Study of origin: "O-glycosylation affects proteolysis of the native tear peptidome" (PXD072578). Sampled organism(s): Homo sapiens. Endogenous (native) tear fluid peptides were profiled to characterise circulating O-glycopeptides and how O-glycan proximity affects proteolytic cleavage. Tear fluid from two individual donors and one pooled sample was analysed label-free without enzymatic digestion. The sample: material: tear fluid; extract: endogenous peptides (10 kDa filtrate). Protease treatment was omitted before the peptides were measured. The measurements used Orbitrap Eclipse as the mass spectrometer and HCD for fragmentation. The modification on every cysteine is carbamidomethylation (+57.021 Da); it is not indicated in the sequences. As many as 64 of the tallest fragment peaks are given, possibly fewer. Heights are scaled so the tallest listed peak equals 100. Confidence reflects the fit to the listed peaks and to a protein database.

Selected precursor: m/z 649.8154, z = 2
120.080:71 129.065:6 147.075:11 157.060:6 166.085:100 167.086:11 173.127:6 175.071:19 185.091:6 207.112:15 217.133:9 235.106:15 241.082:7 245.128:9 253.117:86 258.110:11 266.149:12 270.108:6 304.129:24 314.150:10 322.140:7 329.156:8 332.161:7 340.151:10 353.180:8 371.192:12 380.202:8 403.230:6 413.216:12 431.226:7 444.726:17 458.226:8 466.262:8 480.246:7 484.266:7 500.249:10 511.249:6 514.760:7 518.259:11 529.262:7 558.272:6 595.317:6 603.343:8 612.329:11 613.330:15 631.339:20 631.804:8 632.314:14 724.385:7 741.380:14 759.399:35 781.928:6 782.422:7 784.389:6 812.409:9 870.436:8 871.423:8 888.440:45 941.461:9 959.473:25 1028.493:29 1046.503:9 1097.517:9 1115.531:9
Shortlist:
1. FPSVSLQEASSF (confidence 0.75)
2. PFSVSLQEASSF (confidence 0.20)
Labelled peaks (top candidate):
m/z 120.08: F immonium
m/z 147.08: internal SS-CO
m/z 157.06: internal SS-H2O
m/z 166.09: y1
m/z 175.07: internal SS
m/z 185.09: internal PS
m/z 217.13: a2
m/z 235.11: y2-H2O
m/z 245.13: b2
m/z 253.12: y2
m/z 314.15: b3-H2O
m/z 322.14: y3-H2O
m/z 332.16: b3
m/z 340.15: y3
m/z 353.18: internal LQE-H2O
m/z 371.19: internal LQE
m/z 403.23: a4
m/z 413.22: b4-H2O
m/z 431.23: b4
m/z 500.25: b5-H2O
m/z 518.26: b5
m/z 603.34: a6
m/z 612.33: internal PSVSLQ
m/z 613.33: b6-H2O
m/z 631.34: b6
m/z 741.38: b7-H2O
m/z 759.40: b7
m/z 870.44: b8-H2O
m/z 871.42: b8-NH3
m/z 888.44: b8
m/z 941.46: b9-H2O
m/z 959.47: b9
m/z 1028.49: b10-H2O
m/z 1046.50: b10
m/z 1115.53: b11-H2O